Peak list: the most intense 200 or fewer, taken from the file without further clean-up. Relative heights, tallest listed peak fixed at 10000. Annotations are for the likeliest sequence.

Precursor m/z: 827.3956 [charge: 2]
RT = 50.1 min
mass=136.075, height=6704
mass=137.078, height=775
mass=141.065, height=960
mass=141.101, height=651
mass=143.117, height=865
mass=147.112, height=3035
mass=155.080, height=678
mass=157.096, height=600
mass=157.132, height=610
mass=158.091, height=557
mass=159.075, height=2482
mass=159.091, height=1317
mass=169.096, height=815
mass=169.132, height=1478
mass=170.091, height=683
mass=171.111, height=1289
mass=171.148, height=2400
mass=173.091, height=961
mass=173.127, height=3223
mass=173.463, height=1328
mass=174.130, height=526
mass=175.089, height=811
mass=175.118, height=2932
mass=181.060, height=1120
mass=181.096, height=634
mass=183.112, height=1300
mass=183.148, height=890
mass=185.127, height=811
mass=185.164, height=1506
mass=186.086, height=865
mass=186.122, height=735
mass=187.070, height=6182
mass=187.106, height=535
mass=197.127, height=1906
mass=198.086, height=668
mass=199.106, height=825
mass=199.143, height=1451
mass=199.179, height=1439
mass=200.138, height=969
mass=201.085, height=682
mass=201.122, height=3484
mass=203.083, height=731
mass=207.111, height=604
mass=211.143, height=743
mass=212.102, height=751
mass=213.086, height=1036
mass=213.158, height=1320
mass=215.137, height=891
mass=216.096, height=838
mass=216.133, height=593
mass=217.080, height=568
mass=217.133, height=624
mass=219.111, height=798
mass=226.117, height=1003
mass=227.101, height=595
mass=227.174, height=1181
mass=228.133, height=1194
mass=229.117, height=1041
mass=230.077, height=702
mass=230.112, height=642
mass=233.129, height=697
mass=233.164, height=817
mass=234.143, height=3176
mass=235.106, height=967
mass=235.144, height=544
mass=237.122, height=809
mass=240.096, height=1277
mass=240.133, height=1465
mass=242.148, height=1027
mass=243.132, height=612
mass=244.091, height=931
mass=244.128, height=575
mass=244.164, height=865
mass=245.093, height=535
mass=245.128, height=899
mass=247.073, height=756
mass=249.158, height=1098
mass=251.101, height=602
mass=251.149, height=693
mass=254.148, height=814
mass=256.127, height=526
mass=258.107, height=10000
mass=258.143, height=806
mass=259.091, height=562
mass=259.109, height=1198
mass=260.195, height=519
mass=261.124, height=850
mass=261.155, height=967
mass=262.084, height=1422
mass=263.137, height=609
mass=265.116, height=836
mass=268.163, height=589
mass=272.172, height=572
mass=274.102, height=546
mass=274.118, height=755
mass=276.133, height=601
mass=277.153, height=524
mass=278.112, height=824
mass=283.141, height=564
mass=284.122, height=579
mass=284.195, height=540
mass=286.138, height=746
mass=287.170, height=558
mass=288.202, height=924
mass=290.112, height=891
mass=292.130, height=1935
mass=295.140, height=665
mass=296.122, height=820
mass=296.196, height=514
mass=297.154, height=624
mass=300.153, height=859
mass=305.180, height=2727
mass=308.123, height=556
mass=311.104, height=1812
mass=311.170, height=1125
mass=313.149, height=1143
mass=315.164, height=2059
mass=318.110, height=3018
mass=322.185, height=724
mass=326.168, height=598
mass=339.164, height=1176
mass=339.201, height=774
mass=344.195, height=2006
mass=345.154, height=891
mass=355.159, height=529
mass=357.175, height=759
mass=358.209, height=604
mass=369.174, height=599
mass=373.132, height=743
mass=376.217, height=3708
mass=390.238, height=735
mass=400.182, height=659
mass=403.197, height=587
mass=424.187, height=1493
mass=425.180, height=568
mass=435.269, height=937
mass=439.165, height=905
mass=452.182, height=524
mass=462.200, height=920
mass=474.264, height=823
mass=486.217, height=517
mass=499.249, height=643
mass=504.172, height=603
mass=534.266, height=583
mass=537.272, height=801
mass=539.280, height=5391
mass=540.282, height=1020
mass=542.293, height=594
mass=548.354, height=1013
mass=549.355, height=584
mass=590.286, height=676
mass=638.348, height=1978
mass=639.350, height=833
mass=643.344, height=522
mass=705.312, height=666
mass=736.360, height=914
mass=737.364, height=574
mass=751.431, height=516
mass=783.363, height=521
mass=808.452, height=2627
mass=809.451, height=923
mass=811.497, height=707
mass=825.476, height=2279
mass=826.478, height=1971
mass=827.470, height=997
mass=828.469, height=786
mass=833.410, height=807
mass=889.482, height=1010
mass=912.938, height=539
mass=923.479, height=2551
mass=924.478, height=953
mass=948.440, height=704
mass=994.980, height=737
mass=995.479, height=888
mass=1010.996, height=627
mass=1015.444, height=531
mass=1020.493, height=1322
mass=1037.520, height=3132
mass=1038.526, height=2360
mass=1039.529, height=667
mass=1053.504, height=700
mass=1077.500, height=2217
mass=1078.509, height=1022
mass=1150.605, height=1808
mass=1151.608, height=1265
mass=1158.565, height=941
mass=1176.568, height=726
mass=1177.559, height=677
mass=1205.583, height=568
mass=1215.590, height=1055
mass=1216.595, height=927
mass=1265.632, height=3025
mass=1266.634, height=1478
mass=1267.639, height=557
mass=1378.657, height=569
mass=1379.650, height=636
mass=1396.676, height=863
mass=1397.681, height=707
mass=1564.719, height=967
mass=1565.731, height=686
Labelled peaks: 147.112: y1 +K | 234.143: y2 +S | 305.180: y3 +A | 376.217: y4 +A | 539.280: y5 +Y | 638.348: y6 +V | 751.431: y7 +L | 808.452: y8 +G | 923.479: y9 +D | 1037.520: y10 +N | 1150.605: y11 +L | 1265.632: y12 +D | 1396.676: y13 +M | 187.070: b2 +GE | 258.107: b3 +A | 504.172: b5 +MD | 216.133: y2-H2O | 287.170: y3-H2O | 358.209: y4-H2O | 1020.493: y10-NH3 | 1378.657: y13-H2O | 1379.650: y13-NH3 | 240.096: b3-H2O | 159.075: a2 | 230.112: a3 | 286.138: internal DGL | 318.110: internal AMD | 400.182: internal LNDG | 136.075: imm(Y) | 137.078: imm(Y)+i | 235.144: y2+i | 259.109: b3+i | 540.282: y5+i | 639.350: y6+i | 809.451: y8+i | 924.478: y9+i | 1038.526: y10+i | 1039.529: y10+2i | 1151.608: y11+i | 1266.634: y12+i | 1267.639: y12+2i | 1397.681: y13+i
ID: GEAMDLNDGLVYAASK
Match confidence: near certain
Modified residues: none
Theoretical neutral mass: 1652.7716 Da
Error: +3.1 ppm
Explained intensity: 37%
Backbone bonds with an ion: 14 of 15
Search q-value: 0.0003
Observed mass: 1652.777 Da

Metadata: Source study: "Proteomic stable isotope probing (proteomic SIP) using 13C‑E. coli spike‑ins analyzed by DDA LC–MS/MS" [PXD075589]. Fecal and culture pellets lysed in SDS/DTT with sonication, TCA/acetone precipitation, urea resolubilisation, iodoacetamide alkylation, FASP trypsin digestion, desalting; spike-in mixes analysed by nanoLC-MS/MS (XSelect CSH C18) on Orbitrap Fusion in DDA mode. Sample details: organism: mouse gut microbiome with Escherichia coli spike-in; material: feces peptides spiked with E. coli peptides; treatment: 13C-labeled E. coli peptide spike-in; dose: 50 atom% 13C. For digestion, trypsin was used. The measurements used Orbitrap Fusion as the mass spectrometer and HCD for fragmentation.